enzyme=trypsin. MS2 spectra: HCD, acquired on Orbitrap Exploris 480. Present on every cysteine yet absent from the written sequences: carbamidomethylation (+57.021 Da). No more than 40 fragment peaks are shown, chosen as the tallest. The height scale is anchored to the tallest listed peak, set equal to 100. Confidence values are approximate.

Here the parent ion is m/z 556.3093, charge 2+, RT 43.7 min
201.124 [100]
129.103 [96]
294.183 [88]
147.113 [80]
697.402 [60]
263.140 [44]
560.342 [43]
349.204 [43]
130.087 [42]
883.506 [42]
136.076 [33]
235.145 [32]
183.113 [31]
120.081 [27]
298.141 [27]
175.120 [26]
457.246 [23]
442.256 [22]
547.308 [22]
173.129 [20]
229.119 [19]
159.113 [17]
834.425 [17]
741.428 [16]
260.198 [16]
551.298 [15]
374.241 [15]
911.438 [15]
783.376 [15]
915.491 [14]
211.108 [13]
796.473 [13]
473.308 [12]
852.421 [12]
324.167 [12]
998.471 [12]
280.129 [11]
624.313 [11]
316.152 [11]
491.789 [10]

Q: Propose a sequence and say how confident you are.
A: EVSVHSVNLK
Probability: 0.99

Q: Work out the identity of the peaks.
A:
- y1-H2O, 129.103
- y1-NH3, 130.087
- y1, 147.113
- a2, 201.124
- b2-H2O, 211.108
- b2, 229.119
- y2, 260.198
- b3-H2O, 298.141
- b3, 316.152
- internal SVH, 324.167
- y6 2+, 349.204
- y3, 374.241
- y8 2+, 442.256
- y4, 473.308
- y9 2+, 491.789
- parent-H2O 2+, 547.308
- y5, 560.342
- y6, 697.402
- y7, 796.473
- b8, 852.421
- y8, 883.506

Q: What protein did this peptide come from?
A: Ubiquitin carboxyl-terminal hydrolase (A0A8R2AHL9), residues 172 to 181.

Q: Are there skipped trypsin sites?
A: None.

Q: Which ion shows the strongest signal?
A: The peak at m/z 201.124 comes from a2, that is, the first 2 residues (EV), charge 1+, minus CO.